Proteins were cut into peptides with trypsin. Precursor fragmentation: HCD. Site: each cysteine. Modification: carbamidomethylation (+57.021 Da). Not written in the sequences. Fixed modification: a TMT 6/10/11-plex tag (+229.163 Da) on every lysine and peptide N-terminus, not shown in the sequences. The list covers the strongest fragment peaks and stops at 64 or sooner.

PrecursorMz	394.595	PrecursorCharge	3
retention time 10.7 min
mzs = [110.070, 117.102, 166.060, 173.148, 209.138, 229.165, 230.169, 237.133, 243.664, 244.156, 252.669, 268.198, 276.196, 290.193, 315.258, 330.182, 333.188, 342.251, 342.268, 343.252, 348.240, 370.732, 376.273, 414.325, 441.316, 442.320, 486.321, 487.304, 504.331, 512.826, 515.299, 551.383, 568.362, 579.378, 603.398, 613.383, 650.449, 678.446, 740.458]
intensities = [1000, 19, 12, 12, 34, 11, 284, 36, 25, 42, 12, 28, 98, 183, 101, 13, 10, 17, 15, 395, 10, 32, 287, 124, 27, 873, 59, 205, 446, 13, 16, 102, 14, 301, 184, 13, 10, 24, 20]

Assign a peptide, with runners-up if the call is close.
* VIHVAGK [0.85]

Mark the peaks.
110.070 -> Imm-H; 209.138 -> internal HV-CO; 230.169 -> intact tag; 237.133 -> internal HV; 244.156 -> y3-NH3^2+; 252.669 -> y3^2+; 290.193 -> b3^2+; 370.732 -> y5^2+; 376.273 -> y1; 414.325 -> a2; 442.320 -> b2; 486.321 -> y3-H2O; 487.304 -> y3-NH3; 504.331 -> y3; 551.383 -> a3; 579.378 -> b3; 603.398 -> y4; 650.449 -> a4; 678.446 -> b4; 740.458 -> y5

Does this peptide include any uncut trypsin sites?
There are none.